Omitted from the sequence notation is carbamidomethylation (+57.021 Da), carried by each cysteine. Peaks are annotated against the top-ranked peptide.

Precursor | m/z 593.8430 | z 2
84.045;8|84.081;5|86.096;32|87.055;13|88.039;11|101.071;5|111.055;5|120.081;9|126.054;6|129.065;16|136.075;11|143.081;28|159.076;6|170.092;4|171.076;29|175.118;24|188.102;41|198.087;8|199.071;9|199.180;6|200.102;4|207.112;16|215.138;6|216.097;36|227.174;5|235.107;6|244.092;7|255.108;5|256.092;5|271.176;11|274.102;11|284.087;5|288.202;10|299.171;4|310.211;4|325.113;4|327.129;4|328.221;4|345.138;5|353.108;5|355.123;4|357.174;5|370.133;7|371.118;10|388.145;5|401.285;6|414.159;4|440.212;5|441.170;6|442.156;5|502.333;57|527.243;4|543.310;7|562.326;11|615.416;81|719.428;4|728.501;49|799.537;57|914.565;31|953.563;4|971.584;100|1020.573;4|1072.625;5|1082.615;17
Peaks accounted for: 86.096 -> imm. L/I, 87.055 -> a(1), 88.039 -> imm. D, 159.076 -> internal TG, 175.118 -> y(1), 188.102 -> a(2), 198.087 -> b(2)-18, 199.071 -> b(2)-17, 199.180 -> internal LI-28, 215.138 -> internal IT, 216.097 -> b(2), 227.174 -> internal LI, 244.092 -> internal GDA, 255.108 -> b(3)-18, 256.092 -> b(3)-17, 271.176 -> y(2)-17, 274.102 -> internal TGD, 288.202 -> y(2), 310.211 -> internal LIT-18, 328.221 -> internal LIT, 345.138 -> internal TGDA, 357.174 -> internal GDAL, 370.133 -> b(4)-18, 371.118 -> b(4)-17, 388.145 -> b(4), 401.285 -> y(3), 441.170 -> b(5)-18, 442.156 -> b(5)-17, 502.333 -> y(4), 615.416 -> y(5), 728.501 -> y(6), 799.537 -> y(7), 914.565 -> y(8), 971.584 -> y(9), 1072.625 -> y(10)
Suggested sequence: NTGDALITILR (99%)
Molecular formula: C51H91N15O17; Calculated mass: 1185.6717 Da; Matched intensity: 74%; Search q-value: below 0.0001; Observed mass: 1185.671 Da; Order not shown by the fragments: none

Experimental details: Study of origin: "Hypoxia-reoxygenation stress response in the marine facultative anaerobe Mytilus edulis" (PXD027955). organism=Mytilus edulis. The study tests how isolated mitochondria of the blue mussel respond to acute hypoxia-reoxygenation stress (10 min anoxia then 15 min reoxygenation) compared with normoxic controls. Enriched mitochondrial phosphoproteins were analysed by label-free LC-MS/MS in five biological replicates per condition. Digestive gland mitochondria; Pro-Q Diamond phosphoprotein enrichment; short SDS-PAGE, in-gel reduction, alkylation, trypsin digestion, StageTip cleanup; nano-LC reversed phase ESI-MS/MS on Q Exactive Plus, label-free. The sample: material: digestive gland mitochondria; extract: phosphoprotein enrichment; treatment: normoxic control. Protease: trypsin.